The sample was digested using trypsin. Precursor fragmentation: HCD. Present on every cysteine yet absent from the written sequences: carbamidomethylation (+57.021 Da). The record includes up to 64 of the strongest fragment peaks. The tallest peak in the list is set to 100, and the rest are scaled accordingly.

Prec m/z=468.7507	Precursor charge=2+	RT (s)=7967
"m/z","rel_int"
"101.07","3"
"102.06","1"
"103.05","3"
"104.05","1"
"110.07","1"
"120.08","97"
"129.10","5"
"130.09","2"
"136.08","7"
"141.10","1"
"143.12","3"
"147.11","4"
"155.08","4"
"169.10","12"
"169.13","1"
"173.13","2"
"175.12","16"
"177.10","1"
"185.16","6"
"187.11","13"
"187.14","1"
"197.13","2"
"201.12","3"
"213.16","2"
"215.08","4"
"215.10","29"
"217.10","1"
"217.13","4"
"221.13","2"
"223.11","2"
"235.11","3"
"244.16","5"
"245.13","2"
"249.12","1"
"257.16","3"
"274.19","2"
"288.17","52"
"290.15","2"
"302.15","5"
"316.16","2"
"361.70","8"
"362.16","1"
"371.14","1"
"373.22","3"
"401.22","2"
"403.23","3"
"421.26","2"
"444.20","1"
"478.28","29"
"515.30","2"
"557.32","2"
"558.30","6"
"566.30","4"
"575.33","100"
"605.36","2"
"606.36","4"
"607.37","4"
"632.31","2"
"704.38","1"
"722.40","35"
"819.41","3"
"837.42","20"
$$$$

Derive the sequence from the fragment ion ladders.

The 2+ precursor ion, m/z 468.7507, has neutral mass 935.487 Da.

y series, read from the C-terminus, beginning at water plus a proton (19.018):
y1 175.12: +156.10 = R
y2 274.19: +99.07 = V
y3 421.26: +147.07 = F
y4 478.28: +57.02 = G
y5 575.33: +97.05 = P
y6 722.40: +147.07 = F
y7 837.42: +115.02 = D
Remaining mass between the last y ion and MH+: 99.07 = V

Match: VDFPGFVR, calculated mass 935.487 Da.

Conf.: 99%
Annotation: 120.08: imm(F), 155.08: internal PG, 175.12: y1, 187.11: a2, 215.10: b2, 217.13: internal FP-CO, 245.13: internal FP, 257.16: y2-NH3, 274.19: y2, 288.17: y5++, 302.15: internal FPG, 361.70: y6++, 401.22: internal PGFV, 421.26: y3, 478.28: y4, 558.30: y5-NH3, 575.33: y5, 722.40: y6, 819.41: y7-H2O, 837.42: y7